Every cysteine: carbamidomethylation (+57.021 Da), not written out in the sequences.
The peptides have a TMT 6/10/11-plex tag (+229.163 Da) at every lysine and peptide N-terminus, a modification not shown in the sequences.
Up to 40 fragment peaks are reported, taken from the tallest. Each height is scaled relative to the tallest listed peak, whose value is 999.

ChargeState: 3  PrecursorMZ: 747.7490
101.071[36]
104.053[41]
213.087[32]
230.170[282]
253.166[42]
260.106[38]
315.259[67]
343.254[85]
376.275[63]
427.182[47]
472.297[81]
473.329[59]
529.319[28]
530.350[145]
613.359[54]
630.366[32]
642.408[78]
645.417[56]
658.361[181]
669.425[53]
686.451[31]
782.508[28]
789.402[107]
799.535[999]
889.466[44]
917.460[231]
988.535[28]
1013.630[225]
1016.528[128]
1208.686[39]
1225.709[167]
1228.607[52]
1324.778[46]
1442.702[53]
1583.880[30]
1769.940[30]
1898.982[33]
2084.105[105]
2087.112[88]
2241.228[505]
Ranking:
  IEGEMQVPDVDIRGPK, probability 0.99
PTMs: only the fixed ones
Chemical formula: C92[13C]8H167N23[15N]2O30S
Mass error: +0.5 ppm
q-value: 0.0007
Source protein: Neuroblast differentiation-associated protein AHNAK (AHNAK, Q09666)
Residues: 1092-1107
Organism: Homo sapiens
Ion assignments: immonium Q at 101.071 | immonium M at 104.053 | internal PD at 213.087 | cleaved tag at 230.170 | internal MQ at 260.106 | a1 at 315.259 | b1 at 343.254 | y1 at 376.275 | internal PDVD at 427.182 | b2 at 472.297 | y2 at 473.329 | b3 at 529.319 | y3 at 530.350 | y9++ at 613.359 | a4 at 630.366 | b4 at 658.361 | y4-NH3 at 669.425 | y4 at 686.451 | y5-NH3 at 782.508 | b5 at 789.402 | y5 at 799.535 | a6 at 889.466 | b6 at 917.460 | a7 at 988.535 | y7 at 1013.630 | b7 at 1016.528 | y9-NH3 at 1208.686 | y9 at 1225.709 | b9 at 1228.607 | y10 at 1324.778 | b11 at 1442.702 | y12 at 1583.880 | y14 at 1769.940 | y15 at 1898.982 | precursor at 2241.228

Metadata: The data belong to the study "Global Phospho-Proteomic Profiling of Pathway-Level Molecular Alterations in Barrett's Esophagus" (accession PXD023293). Sample organism: Homo sapiens. Recorded for this sample: material: esophageal biopsy; multiplexed: Barrett's esophagus, paired adjacent normal and non-Barrett's control biopsies. Digestion enzyme: trypsin. The measurements were made on Q Exactive HF-X. Fragments with a clear isotope pattern were recalculated as singly charged ions.